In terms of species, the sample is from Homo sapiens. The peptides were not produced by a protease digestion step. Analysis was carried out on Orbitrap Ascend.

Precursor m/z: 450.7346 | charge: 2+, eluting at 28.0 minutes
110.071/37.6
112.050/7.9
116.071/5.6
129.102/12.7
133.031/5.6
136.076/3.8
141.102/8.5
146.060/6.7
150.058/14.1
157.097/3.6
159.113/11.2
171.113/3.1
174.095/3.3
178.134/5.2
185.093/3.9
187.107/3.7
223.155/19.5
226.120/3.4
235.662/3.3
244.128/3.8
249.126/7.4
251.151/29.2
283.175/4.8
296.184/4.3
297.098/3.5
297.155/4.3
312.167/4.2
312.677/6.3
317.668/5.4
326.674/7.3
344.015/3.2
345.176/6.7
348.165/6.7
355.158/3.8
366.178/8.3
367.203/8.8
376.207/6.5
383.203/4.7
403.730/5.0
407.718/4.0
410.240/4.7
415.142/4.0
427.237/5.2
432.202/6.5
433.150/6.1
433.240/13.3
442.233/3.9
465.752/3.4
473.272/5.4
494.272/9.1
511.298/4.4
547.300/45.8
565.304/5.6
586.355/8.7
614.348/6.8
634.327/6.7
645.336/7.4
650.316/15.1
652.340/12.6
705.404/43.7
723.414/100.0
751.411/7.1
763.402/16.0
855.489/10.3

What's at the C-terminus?
Methionine, symbol M.

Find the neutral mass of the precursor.
899.455 Da, obtained as 2 × (m/z − 1.00728).

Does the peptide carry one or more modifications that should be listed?
None.

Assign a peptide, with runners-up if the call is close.
- HLDKASVM [0.99]

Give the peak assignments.
723.414,a7
547.300,b5-H2O
110.071,imm. H
251.151,b2
223.155,a2
763.402,y7
650.316,y6
150.058,y1
652.340,b6
159.113,SV-CO internal
494.272,b4
367.203,b7-H2O^2+
366.178,b3
249.126,y2
326.674,b6^2+
751.411,b7
634.327,b6-H2O
348.165,b3-H2O
376.207,b7^2+
565.304,b5
317.668,b6-H2O^2+
244.128,DK internal
187.107,SV internal

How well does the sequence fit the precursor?
Error in ppm: +1.3 (calculated m/z 450.7340).

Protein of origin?
Hypoxia-inducible factor 1-alpha (HIF1A, Q16665), residues 53 to 60.

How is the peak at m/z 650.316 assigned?
What appears at m/z 650.316 is y6, namely the last 6 residues (DKASVM), charge 1+.

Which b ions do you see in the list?
b2, b3, b4, b5, b6 and b7.